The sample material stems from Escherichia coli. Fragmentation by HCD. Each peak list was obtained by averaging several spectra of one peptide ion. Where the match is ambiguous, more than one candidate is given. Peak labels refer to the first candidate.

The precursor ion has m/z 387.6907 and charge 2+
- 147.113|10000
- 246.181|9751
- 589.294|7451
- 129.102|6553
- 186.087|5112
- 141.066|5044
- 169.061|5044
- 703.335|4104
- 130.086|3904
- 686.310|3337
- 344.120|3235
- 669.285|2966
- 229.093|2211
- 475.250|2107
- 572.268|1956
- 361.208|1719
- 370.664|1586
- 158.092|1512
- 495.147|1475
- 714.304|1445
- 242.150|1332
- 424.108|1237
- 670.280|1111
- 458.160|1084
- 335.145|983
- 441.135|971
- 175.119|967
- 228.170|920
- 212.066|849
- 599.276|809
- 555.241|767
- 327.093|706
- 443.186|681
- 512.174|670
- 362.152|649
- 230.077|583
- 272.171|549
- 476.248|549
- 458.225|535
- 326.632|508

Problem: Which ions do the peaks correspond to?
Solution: 129.102 [y1-H2O] | 130.086 [y1-NH3] | 147.113 [y1] | 158.092 [a2] | 169.061 [b2-NH3] | 186.087 [b2] | 228.170 [y2-H2O] | 229.093 [int. NN] | 230.077 [int. ND] | 246.181 [y2] | 344.120 [int. NND] | 361.208 [y3] | 443.186 [int. NNDV] | 458.160 [int. NNND] | 458.225 [y4-NH3] | 475.250 [y4] | 476.248 [y4 isotope] | 512.174 [b5-NH3] | 572.268 [y5-NH3] | 589.294 [y5] | 686.310 [y6-NH3] | 703.335 [y6]

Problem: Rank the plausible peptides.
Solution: ANNNDVK (99%)

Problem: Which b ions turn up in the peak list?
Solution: b2.

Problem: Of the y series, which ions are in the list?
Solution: y1, y2, y3, y4, y5 and y6.